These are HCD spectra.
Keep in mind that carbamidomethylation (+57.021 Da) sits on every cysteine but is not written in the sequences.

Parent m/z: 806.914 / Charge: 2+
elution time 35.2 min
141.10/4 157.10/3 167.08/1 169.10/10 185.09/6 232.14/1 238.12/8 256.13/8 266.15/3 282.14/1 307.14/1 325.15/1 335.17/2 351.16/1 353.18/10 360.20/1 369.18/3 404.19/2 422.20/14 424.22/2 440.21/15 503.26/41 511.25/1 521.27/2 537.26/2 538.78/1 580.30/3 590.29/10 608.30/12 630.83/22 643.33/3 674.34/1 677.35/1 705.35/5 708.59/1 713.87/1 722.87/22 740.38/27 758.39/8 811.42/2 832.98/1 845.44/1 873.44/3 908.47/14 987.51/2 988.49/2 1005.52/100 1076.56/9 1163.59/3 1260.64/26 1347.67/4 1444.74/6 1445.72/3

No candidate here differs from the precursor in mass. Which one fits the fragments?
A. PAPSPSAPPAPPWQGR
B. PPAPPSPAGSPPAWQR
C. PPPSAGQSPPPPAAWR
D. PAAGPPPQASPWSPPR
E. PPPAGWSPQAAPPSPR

The peptide is PAPSPSAPPAPPWQGR (A). Totals of matched b and y ions: 25 for A, 4 for B, 3 for C, 4 for D and 1 for E.

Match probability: 99%
Peaks accounted for: 141.10 -> a2; 157.10 -> int(PS-CO); 167.08 -> int(PS-H2O); 169.10 -> b2; 185.09 -> int(PS); 232.14 -> y2; 238.12 -> int(APS-H2O); 256.13 -> int(APS); 266.15 -> b3; 282.14 -> int(PSP); 335.17 -> b4-H2O; 353.18 -> b4; 360.20 -> y3; 369.18 -> int(PSPS); 440.21 -> int(PSPSA); 503.26 -> y9 2+; 521.27 -> int(PSAPPA); 537.26 -> b6; 538.78 -> y10 2+; 590.29 -> b7-H2O; 608.30 -> b7; 630.83 -> y12 2+; 643.33 -> y5; 674.34 -> y13 2+; 705.35 -> b8; 713.87 -> y14-H2O 2+; 722.87 -> y14 2+; 740.38 -> y6; 758.39 -> y15 2+; 811.42 -> y7; 845.44 -> a10; 873.44 -> b10; 908.47 -> y8; 988.49 -> y9-NH3; 1005.52 -> y9; 1076.56 -> y10; 1163.59 -> y11; 1260.64 -> y12; 1347.67 -> y13; 1444.74 -> y14